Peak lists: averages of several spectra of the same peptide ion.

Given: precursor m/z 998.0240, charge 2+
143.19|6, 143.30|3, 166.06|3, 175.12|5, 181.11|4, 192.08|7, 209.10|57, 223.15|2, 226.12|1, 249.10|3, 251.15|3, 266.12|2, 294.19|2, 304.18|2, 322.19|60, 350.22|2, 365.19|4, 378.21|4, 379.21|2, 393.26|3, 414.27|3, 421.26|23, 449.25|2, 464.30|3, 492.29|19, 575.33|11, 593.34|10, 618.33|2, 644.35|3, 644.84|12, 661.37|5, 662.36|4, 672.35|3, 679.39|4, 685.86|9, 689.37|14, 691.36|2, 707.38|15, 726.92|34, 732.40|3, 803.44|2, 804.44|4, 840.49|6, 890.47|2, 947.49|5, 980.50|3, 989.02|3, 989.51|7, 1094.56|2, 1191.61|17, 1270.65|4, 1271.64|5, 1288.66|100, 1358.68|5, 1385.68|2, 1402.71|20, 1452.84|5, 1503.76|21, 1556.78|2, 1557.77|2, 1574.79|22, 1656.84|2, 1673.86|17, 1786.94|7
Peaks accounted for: y1 175.12, y6 661.37, y7 732.40, y8 803.44, y9 890.47, y10 947.49, y11 1094.56, y12 1191.61, y13 1288.66, y13^2 644.84, y14 1402.71, y15 1503.76, y16 1574.79, y17 1673.86, y18 1786.94, b2 209.10, b3 322.19, b4 421.26, b5 492.29, b6 593.34, b7 707.38, b8 804.44, y13-H2O 1270.65, y13-NH3 1271.64, y14-NH3 1385.68, y16-H2O 1556.78, y16-NH3 1557.77, y17-NH3 1656.84, b3-H2O 304.18, b6-H2O 575.33, b7-H2O 689.37, a2 181.11, a3 294.19, a4 393.26, a5 464.30, a7 679.39, precursor-H2O^2 989.02, precursor-NH3^2 989.51, int. HI-CO 223.15, int. HI 251.15, int. HIV 350.22
Best match: AHIVATNPPFGSAAGTNITR
Confidence in the match: 99%
Also possible: none close
Modified residues: none
Calculated monoisotopic mass: 1994.0334 Da
Explained intensity: 81%
From protein: Type I restriction enzyme EcoKI methylase subunit (hsdM, P08957)
Residues: 260-279

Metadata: The sample was obtained from Escherichia coli. Spectra were acquired by HCD fragmentation.